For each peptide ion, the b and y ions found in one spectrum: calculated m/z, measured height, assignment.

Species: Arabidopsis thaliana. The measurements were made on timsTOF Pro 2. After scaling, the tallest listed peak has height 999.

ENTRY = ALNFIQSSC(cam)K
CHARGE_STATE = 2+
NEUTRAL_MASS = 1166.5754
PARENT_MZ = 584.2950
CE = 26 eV
Product m/z|Rel. Int.|Annotation
446.2398|982|b4
481.2075|999|y4
609.2661|558|y5
722.3502|991|y6
869.4186|491|y7
983.4615|624|y8
//

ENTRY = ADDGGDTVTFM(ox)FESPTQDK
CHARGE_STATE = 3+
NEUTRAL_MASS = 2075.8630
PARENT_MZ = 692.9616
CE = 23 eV
Product m/z|Rel. Int.|Annotation
262.1397|701|y2
491.2460|875|y4
531.1682|552|b6
588.2988|645|y5
623.2764|465|y10²⁺
673.8003|999|y11²⁺
675.3308|434|y6
723.3345|757|y12²⁺
731.2842|335|b8
773.8583|695|y13²⁺
804.3734|261|y7
831.3718|714|y14²⁺
951.4418|583|y8
979.4003|658|b10
1098.4772|509|y9
1126.4358|410|b11
1273.5042|403|b12
//

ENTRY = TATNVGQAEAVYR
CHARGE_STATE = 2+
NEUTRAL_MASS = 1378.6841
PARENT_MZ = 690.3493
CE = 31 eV
Product m/z|Rel. Int.|Annotation
274.1397|820|b3
338.1823|372|y2
437.2507|133|y3
487.2511|357|b5
508.2878|601|y4
637.3304|290|y5
672.3311|591|b7
708.3675|285|y6
836.4261|240|y7
872.4108|591|b9
893.4476|999|y8
943.4479|362|b10
992.5160|479|y9
1042.5164|235|b11
1106.5590|107|y10
//

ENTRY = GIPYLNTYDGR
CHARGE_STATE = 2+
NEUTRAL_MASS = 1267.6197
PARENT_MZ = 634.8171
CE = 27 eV
Product m/z|Rel. Int.|Annotation
232.1404|584|y2
431.2289|752|b4
510.2307|451|y4
544.3130|590|b5
611.2784|921|y5
725.3213|999|y6
759.4036|343|b7
838.4053|975|y7
1001.4687|614|y8
1098.5215|626|y9
//

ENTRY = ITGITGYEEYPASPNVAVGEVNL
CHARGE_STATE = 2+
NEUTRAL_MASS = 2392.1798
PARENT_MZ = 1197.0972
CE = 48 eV
Product m/z|Rel. Int.|Annotation
385.2445|407|b4
486.2922|706|b5
531.2773|500|y5
543.3137|542|b6
630.3457|535|y6
701.3828|856|y7
706.3770|442|b7
835.4196|64|b8
964.4622|606|b9
1011.5469|999|y10
1098.5790|407|y11
1127.5255|457|b10
1266.6688|342|y13
1295.6154|185|b12
1382.6475|86|b13
1429.7322|464|y14
//